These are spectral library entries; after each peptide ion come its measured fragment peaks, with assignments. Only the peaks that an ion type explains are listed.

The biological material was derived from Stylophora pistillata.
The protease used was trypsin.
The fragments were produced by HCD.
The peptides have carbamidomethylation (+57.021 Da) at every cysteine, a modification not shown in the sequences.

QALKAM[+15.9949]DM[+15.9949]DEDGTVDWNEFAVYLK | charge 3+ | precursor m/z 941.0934
120.081 = 25 imm. F
129.102 = 53 y1-H2O
130.086 = 14 y1-NH3
136.076 = 32 imm. Y
147.113 = 33 y1
159.091 = 29 imm. W
172.108 = 16 a2
200.103 = 23 b2
242.185 = 10 y2-H2O
244.093 = 11 int(NE)
260.197 = 32 y2
313.185 = 18 b3
423.261 = 78 y3
509.722 = 11 b9-H2O++
522.331 = 29 y4
593.365 = 25 y5
631.753 = 19 b11-H2O++
642.325 = 12 b6-NH3
659.353 = 11 b6
711.288 = 23 b13-NH3++
740.436 = 39 y6
757.358 = 14 b7-NH3
869.479 = 36 y7
983.520 = 66 y8
1019.425 = 11 b9-NH3
1148.469 = 11 b10-NH3
1169.598 = 47 y9
1284.624 = 100 y10
1383.696 = 33 y11
Probability: 99%

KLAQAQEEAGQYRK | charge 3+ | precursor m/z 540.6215
129.102 = 100 y1-H2O
147.112 = 11 y1
173.092 = 11 int(EA-CO)
183.075 = 9 int(EA-H2O)
200.102 = 21 int(AQ)
201.087 = 39 int(EA)
326.181 = 20 y5++
361.700 = 28 y6++
424.257 = 10 b4-NH3
466.275 = 21 y3
512.316 = 11 b5
534.947 = 11 parent-NH3+++
590.291 = 20 y10++
640.376 = 17 b6
645.805 = 19 y11-NH3++
651.355 = 63 y5
689.832 = 64 y12++
722.392 = 60 y6
746.373 = 33 y13++
769.417 = 20 b7
851.432 = 29 y7
980.479 = 25 y8
1179.572 = 17 y10
Probability: 99%

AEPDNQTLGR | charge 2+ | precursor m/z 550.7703
173.092 = 29 a2
175.120 = 3 y1
185.092 = 6 int(PD-CO)
201.087 = 15 b2
213.086 = 13 int(PD)
232.140 = 9 y2
327.129 = 3 int(PDN)
345.223 = 3 y3
441.726 = 8 y8-H2O++
442.219 = 15 y8-NH3++
446.272 = 12 y4
450.730 = 100 y8++
455.186 = 2 int(PDNQ)
574.330 = 6 y5
671.346 = 2 y6-NH3
688.373 = 26 y6
803.401 = 29 y7
900.452 = 58 y8
Probability: 99%